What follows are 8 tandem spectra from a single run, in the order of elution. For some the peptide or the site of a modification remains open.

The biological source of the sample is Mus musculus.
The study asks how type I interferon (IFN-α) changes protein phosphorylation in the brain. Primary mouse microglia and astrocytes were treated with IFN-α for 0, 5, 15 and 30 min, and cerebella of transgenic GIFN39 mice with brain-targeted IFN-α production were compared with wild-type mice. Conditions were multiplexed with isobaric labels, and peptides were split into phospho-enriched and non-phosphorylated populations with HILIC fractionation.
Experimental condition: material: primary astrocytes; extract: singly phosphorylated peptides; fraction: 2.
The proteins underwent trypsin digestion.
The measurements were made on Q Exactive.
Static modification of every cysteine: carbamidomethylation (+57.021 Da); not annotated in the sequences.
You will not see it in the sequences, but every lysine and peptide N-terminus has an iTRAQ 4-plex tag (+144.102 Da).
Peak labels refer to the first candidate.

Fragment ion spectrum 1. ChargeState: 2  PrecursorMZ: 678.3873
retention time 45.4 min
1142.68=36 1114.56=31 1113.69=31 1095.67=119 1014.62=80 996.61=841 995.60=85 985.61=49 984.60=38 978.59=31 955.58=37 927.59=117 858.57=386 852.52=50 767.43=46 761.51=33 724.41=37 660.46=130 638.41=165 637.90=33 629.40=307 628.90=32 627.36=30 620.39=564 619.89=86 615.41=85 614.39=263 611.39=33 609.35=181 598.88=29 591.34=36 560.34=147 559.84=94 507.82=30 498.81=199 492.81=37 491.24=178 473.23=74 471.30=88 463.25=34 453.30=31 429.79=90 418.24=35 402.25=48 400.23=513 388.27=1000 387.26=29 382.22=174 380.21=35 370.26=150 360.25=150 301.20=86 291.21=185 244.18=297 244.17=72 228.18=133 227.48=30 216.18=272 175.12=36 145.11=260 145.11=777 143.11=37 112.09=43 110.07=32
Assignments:
388.27,y2+
145.11,cleaved tag
400.23,b3-H3PO4+
858.57,y5+
629.40,prec-H3PO4++
244.18,b1+
216.18,a1+
291.21,y1+
370.26,y2-H2O+
660.46,y3+
927.59,y6-H3PO4+
429.79,y5++
471.30,int PTK
1014.62,y7-H3PO4+
761.51,y4+
453.30,int PTK-H2O
507.82,y7-H3PO4++
Sequences that fit:
#1 VSS[+79.9663]PTKPK (prob. 0.98)

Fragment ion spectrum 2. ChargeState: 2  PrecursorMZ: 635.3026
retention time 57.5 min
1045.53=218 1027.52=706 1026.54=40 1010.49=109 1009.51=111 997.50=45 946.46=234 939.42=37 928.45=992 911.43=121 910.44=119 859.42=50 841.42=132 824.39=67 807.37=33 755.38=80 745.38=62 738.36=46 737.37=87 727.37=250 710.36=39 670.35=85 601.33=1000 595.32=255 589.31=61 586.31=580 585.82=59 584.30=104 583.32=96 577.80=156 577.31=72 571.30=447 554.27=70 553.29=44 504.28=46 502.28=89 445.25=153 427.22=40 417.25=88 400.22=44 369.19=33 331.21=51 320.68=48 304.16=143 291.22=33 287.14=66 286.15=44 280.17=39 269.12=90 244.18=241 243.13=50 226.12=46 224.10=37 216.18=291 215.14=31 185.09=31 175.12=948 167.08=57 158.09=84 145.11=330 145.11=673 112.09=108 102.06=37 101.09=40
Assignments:
601.33,y5+
928.45,y9-H3PO4+
175.12,y1+
145.11,cleaved tag
586.31,prec-H3PO4++
571.30,b5-H3PO4+
216.18,a1+
727.37,y7-H3PO4+
244.18,b1+
445.25,b3+
304.16,y2+
841.42,y8-H3PO4+
112.09,R-NH3 immonium
584.30,y5-NH3+
583.32,y5-H2O+
502.28,b4+
417.25,y3+
670.35,y6-H3PO4+
158.09,y1-NH3+
755.38,b7-H3PO4+
287.14,y2-NH3+
167.08,int PS-H2O
331.21,b2+
243.13,int LE
504.28,y4+
997.50,b9-H3PO4+
400.22,y3-NH3+
286.15,y2-H2O+
427.22,int PSLE
102.06,E immonium
215.14,int LE-CO
185.09,int PS
Sequences that fit:
#1 VSNGS[+79.9663]PSLER (prob. 0.99)
Protein: Cyclin-dependent kinase inhibitor 1B (Cdkn1b, P46414) | Location: 6-15 | Organism: Mus musculus

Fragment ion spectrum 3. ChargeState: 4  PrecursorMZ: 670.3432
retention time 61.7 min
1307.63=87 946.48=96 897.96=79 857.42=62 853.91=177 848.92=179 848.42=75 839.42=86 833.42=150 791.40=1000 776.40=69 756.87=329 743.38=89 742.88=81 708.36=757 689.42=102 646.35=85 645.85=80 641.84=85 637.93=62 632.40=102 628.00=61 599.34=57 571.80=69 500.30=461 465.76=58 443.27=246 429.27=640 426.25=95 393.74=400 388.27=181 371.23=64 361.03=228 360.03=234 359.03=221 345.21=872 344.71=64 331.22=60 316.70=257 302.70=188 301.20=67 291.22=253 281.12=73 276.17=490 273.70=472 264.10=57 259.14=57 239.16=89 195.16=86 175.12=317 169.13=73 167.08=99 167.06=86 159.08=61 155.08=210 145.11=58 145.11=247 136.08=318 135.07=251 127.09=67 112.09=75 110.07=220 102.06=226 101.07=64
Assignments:
791.40,y14-H3PO4++
345.21,b4++
708.36,y12++
276.17,y2+
500.30,b7++
393.74,b5++
175.12,y1+
316.70,b3++
145.11,cleaved tag
443.27,b6++
102.06,E immonium
155.08,int GP
632.40,b3+
689.42,b4+
946.48,y17-H3PO4++
743.38,y13-H3PO4++ M+1
646.35,y5+
742.88,y13-H3PO4++
645.85,prec-H3PO4++++
897.96,y16-H3PO4++
848.42,y15-H3PO4++
112.09,R-NH3 immonium
127.09,int GP-CO
101.07,Q immonium
159.08,int TG
259.14,y2-NH3+
Sequences that fit:
#1 KSQGPVNPS[+79.9663]PQRTGTEQLETR (prob. 0.98)
Protein: Breast cancer type 1 susceptibility protein homolog (Brca1, P48754) | Location: 709-729 | Organism: Mus musculus

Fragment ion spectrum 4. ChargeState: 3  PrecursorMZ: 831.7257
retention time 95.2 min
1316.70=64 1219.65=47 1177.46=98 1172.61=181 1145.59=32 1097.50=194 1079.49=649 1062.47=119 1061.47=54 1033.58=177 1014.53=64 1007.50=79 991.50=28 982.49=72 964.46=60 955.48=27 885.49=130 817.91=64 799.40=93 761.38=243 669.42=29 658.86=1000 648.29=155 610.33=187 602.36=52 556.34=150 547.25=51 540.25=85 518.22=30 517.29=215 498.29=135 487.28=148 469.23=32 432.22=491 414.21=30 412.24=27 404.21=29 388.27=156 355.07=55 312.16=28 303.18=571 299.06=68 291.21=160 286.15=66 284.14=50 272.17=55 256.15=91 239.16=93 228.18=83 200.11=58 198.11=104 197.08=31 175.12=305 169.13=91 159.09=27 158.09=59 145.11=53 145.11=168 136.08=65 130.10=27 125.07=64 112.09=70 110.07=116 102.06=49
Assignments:
658.86,y9++
1079.49,b8-H3PO4+
303.18,y2+
432.22,y3+
175.12,y1+
761.38,y6+
517.29,y7++
610.33,y8++
1033.58,y7+
145.11,cleaved tag
648.29,y5+
556.34,int PWK
498.29,b3-H3PO4+
885.49,int PWKITD
1177.46,b8+
256.15,int PW-CO
540.25,b8-H3PO4++
982.49,b14-H3PO4++
112.09,R-NH3 immonium
286.15,y2-NH3+
136.08,Y immonium
817.91,b11-H3PO4++
1316.70,y9+
964.46,b7-H3PO4+
158.09,y1-NH3+
602.36,int KITD
547.25,y4+
284.14,int PW
102.06,E immonium
1219.65,y8+
414.21,y3-H2O+
669.42,int PWKI
159.09,W immonium
412.24,b2-NH3+
Sequences that fit:
#1 RQS[+79.9663]SSYEDPWKITDEQR (prob. 0.45)
#2 RQSS[+79.9663]SYEDPWKITDEQR (prob. 0.25)
#3 RQSSS[+79.9663]YEDPWKITDEQR (prob. 0.25)
Protein: RalBP1-associated Eps domain-containing protein 1 (Reps1, O54916) | Location: 270-286 | Organism: Mus musculus

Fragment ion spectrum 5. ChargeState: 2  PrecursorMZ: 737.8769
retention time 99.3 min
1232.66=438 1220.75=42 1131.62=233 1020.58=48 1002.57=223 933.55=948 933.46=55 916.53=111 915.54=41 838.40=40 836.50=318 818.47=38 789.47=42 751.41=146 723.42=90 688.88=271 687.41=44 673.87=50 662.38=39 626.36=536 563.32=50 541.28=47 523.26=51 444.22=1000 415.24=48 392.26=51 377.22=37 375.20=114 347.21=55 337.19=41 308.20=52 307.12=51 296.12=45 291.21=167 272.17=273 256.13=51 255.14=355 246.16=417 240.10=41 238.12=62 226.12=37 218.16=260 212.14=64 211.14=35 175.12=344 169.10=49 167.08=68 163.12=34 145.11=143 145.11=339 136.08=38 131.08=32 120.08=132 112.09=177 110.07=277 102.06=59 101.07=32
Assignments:
444.22,b3-H3PO4+
933.55,y9+
626.36,y6+
246.16,b1+
255.14,y2-NH3+
175.12,y1+
145.11,cleaved tag
836.50,y8+
272.17,y2+
688.88,prec-H3PO4++
218.16,a1+
1131.62,y11-H3PO4+
1002.57,y10-H3PO4+
112.09,R-NH3 immonium
751.41,b6-H3PO4+
375.20,b2+
916.53,y9-NH3+
238.12,int PAS-H2O
102.06,E immonium
347.21,a2+
308.20,int PPL
256.13,int PAS
563.32,int PPLPAS
169.10,int PA
541.28,b4-H3PO4+
915.54,y9-H2O+
211.14,int PL
Sequences that fit:
#1 TES[+79.9663]PPLPASVPR (prob. 0.99)
Protein: ATP-dependent DNA helicase Q5 (Recql5, Q8VID5) | Location: 771-782 | Organism: Mus musculus

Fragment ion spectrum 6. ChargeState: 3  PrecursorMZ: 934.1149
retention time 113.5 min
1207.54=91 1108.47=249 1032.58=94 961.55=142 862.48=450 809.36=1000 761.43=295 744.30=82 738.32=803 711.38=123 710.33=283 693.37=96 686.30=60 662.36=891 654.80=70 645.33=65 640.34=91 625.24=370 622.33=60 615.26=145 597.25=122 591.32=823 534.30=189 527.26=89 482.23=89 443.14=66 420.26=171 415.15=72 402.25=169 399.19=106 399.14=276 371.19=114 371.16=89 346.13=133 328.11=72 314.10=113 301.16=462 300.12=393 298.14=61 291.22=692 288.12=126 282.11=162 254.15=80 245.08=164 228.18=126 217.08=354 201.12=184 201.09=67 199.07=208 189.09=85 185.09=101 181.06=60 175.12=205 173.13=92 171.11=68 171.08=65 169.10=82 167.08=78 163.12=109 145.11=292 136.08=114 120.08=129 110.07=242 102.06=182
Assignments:
809.36,b6+
662.36,y5+
591.32,y4+
738.32,b5+
291.22,y1+
301.16,b2-H3PO4+
862.48,y7+
300.12,int PSD
625.24,b4+
217.08,int TD
761.43,y6+
145.11,cleaved tag
710.33,a5+
399.14,b2+
1108.47,b9+
199.07,int TD-H2O
534.30,y3+
201.12,int VT
102.06,E immonium
420.26,y2+
402.25,y2-H2O+
245.08,int DE
282.11,int PSD-H2O
615.26,int PSDVTD
961.55,y8+
346.13,int TDE
288.12,int SEA
711.38,b6-H3PO4+
399.19,int PSDV
185.09,int PS
1032.58,y9+
173.13,int VT-CO
640.34,b5-H3PO4+
1207.54,b10+
527.26,b4-H3PO4+
371.16,int APSD
189.09,int TD-CO
169.10,int AP
167.08,int PS-H2O
328.11,int TDE-H2O
171.11,int AV
201.09,int EA
645.33,y5-NH3+
Sequences that fit:
#1 SS[+79.9663]PEIAPSDVTDESEAVTVAGNEK (prob. 0.80)
#2 S[+79.9663]SPEIAPSDVTDESEAVTVAGNEK (prob. 0.05)
Protein: Epidermal growth factor receptor substrate 15 (Eps15, P42567) | Location: 561-584 | Organism: Mus musculus

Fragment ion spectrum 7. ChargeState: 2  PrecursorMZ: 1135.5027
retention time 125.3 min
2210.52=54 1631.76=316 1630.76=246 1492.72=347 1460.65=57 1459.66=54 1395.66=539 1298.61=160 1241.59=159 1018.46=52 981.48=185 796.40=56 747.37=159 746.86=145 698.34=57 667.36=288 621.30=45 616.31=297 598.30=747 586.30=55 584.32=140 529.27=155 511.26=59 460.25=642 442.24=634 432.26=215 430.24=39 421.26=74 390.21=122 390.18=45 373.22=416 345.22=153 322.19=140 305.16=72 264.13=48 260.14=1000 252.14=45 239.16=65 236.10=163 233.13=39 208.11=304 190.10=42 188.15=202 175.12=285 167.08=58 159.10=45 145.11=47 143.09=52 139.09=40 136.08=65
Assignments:
260.14,b1+
460.25,b3+
442.24,b3-H2O+
1395.66,y12-CH4SO+
373.22,b2+
1492.72,y13-CH4SO+
616.31,b5-H3PO4+
667.36,y5-CH4SO+
175.12,y1+
432.26,a3+
981.48,y8-CH4SO+
1298.61,y11-CH4SO+
1241.59,y10-CH4SO+
529.27,b4-H2O+
345.22,a2+
322.19,y2+
584.32,y4+
421.26,y3+
305.16,y2-NH3+
136.08,Y immonium
1460.65,y12+ M+1
796.40,y6-CH4SO+
1459.66,y12+
145.11,cleaved tag
252.14,int PPG
Sequences that fit:
#1 DLSSS[+79.9663]PPGPYGQEM[+15.9949]YVFR (prob. 0.60)
#2 DLSS[+79.9663]SPPGPYGQEM[+15.9949]YVFR (prob. 0.30)
Protein: 5'-AMP-activated protein kinase subunit beta-2 (Prkab2, Q6PAM0) | Location: 179-196 | Organism: Mus musculus

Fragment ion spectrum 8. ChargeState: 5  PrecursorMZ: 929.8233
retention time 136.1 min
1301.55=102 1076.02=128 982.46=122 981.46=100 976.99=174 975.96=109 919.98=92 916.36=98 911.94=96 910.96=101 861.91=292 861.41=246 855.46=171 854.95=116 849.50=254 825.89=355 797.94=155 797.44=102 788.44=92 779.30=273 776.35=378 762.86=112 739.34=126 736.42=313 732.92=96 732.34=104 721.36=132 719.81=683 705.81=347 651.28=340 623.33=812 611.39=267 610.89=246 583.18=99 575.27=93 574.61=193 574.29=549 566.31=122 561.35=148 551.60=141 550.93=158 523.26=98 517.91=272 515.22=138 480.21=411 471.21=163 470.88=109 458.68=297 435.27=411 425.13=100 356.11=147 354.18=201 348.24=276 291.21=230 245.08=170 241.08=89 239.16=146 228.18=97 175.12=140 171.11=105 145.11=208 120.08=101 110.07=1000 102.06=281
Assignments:
110.07,H immonium
623.33,y5+
435.27,y3+
736.42,y6+
102.06,E immonium
348.24,y2+
611.39,y9++ M+1
849.50,y7+
610.89,y9++
291.21,y1+
145.11,cleaved tag
976.99,y15++
855.46,y13++ M+1
797.94,y12++ M+1
561.35,y8++
1076.02,y17-H3PO4++
566.31,y4+
854.95,y13++
797.44,y12++
910.96,y14-NH3++
732.92,y11++
788.44,y12-H2O++
Sequences that fit:
#1 CGSGPVHIS[+79.9663]GQHLVAVEEDAES[+79.9663]EDEDEEDVKLLGMSGK (prob. 0.50)
#2 CGS[+79.9663]GPVHISGQHLVAVEEDAES[+79.9663]EDEDEEDVKLLGMSGK (prob. 0.20)
#3 CGS[+79.9663]GPVHIS[+79.9663]GQHLVAVEEDAESEDEDEEDVKLLGMSGK (prob. 0.20)
Protein: Nucleophosmin (Npm1, Q61937) | Location: 104-141 | Organism: Mus musculus